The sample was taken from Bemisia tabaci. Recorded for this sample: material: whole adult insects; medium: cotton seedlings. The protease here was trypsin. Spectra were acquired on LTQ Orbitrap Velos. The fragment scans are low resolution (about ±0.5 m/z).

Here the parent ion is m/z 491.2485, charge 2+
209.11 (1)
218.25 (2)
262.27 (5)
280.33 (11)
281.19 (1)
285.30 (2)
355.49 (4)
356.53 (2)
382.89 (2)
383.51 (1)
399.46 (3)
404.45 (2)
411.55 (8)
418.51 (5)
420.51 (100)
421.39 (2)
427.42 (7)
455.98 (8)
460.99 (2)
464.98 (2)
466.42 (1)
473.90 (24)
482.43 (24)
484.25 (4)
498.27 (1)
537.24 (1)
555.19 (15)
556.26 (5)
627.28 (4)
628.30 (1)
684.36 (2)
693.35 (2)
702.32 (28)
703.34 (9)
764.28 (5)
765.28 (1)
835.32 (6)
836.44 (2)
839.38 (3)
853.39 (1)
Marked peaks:
ion	m/z
y4+	484.25
y5+	555.19
y6+	702.32
y7+	839.38
y7++	420.51
b5+	498.27
b6+	627.28
b7+	764.28
b8+	835.32
prec-H2O++	482.43
y5+ iso1	556.26
b6+ iso1	628.30
y6+ iso1	703.34
b7+ iso1	765.28
b8+ iso1	836.44
Top candidate: AAHFAEHAK (confident)
Formula: C44H64N14O12; Calculated monoisotopic mass: 980.4828 Da; Mass error: -0.4 ppm; Intensity explained: 67%; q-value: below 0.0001